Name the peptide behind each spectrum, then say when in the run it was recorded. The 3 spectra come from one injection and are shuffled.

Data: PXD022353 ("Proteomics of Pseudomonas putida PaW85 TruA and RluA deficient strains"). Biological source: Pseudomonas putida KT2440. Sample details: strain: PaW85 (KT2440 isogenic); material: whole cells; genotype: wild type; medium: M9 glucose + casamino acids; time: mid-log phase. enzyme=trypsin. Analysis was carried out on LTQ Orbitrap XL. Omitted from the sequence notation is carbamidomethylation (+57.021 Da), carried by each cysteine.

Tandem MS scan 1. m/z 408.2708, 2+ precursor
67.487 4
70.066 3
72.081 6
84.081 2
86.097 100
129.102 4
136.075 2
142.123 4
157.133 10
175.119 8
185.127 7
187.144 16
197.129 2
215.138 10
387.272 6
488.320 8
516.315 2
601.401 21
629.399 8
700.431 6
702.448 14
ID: ITLTLVR - 0.99
Fragment ions:
immonium V	72.08
immonium L/I	86.10
y1+	175.12
a2+	187.14
b2-H2O+	197.13
b2+	215.14
y3+	387.27
y4+	488.32
y5+	601.40
y6+	702.45
Recorded at 126.8 min

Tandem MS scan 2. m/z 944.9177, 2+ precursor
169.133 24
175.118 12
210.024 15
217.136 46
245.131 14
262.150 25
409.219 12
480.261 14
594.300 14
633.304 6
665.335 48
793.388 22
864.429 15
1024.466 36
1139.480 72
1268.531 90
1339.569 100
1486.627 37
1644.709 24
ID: LMGTFAEDCAQANAFSR - 0.99
Fragment ions:
y1+	175.12
a2+	217.14
b2+	245.13
y2+	262.15
y3+	409.22
y4+	480.26
y5+	594.30
y6+	665.34
y7+	793.39
y8+	864.43
y9+	1024.47
y10+	1139.48
y11+	1268.53
y12+	1339.57
y13+	1486.63
y15+	1644.71
Recorded at 146.2 min

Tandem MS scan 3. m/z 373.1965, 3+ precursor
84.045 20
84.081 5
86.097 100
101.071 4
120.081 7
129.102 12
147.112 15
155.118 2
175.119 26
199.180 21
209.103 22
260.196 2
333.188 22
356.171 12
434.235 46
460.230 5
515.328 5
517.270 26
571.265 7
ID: AHFSQITSAR - 0.85; or AHFSQLTSAR - 0.10
Mass alone cannot separate the I and L versions.
Fragment ions for the leading candidate:
immonium Q-NH3	84.05
immonium L/I	86.10
immonium Q	101.07
immonium F	120.08
y1+	175.12
b2+	209.10
y3+	333.19
b3+	356.17
y4+	434.24
b5+	571.27
Recorded at 54.3 min